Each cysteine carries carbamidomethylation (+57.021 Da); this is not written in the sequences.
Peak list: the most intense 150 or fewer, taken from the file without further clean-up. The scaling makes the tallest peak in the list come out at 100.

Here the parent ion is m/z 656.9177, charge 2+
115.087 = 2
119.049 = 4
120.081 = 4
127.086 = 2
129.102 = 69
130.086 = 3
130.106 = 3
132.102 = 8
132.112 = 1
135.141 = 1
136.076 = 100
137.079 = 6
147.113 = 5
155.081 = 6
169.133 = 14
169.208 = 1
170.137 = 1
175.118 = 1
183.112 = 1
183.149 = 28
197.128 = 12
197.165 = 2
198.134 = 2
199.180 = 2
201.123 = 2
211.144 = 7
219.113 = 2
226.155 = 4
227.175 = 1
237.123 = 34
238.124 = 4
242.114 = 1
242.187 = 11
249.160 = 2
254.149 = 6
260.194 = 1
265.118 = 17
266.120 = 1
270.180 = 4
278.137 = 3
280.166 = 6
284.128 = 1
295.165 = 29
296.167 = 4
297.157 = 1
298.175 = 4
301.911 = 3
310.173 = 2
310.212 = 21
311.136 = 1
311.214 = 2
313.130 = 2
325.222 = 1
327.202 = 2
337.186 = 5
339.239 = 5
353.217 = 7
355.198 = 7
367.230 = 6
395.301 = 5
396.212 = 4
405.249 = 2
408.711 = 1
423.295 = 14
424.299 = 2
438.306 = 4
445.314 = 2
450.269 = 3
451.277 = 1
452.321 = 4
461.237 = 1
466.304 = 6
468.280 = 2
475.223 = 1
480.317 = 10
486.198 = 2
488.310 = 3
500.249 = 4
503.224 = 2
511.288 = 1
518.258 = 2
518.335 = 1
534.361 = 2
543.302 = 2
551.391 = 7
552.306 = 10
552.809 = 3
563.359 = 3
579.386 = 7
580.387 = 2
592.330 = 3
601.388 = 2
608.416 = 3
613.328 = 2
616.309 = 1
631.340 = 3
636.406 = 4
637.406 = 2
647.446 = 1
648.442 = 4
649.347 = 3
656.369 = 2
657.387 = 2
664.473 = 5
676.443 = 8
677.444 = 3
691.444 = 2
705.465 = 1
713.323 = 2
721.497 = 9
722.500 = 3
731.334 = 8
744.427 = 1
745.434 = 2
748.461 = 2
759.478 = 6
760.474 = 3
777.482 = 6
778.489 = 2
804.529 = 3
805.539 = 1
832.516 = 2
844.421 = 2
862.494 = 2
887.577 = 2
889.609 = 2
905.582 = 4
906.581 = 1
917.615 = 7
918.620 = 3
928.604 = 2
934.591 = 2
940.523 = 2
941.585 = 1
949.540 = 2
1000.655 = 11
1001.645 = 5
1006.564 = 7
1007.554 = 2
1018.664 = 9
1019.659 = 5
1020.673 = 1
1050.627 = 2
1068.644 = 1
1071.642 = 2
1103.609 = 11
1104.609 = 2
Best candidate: IKPVLLGPVTYL
Reliability: 0.99
Molecular formula: C65H109N13O15
Precursor error: +3.2 ppm
Bond coverage: 9 of 11
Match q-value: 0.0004
Termini: one end was not made by the enzyme
Order not fixed by the main ion series: I1-K2, P8-V9
Ion assignments:
y1 132.102
immonium Y 136.076
immonium Y isotope 137.079
b2 242.187
int GPV 254.149
int PVT-H2O 280.166
y2 295.165
y2 isotope 296.167
int PVT 298.175
int PVL 310.212
int PVL isotope 311.214
int KPV 325.222
b3 339.239
int GPVT 355.198
y3 396.212
int PVLL 423.295
int PVLL isotope 424.299
b4 438.306
int PVTY 461.237
int PVLLG 480.317
b5-NH3 534.361
b5 551.391
y5 592.330
y6-H2O 631.340
b6-NH3 647.446
y6 649.347
b6 664.473
b7 721.497
b7 isotope 722.500
y7-H2O 744.427
b9 917.615
b9 isotope 918.620
b10-H2O 1000.655
b10-NH3 1001.645
b10 1018.664
b10 isotope 1019.659
y10 1071.642

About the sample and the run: Cleaved with trypsin. Instrument and fragmentation method: Q Exactive, HCD.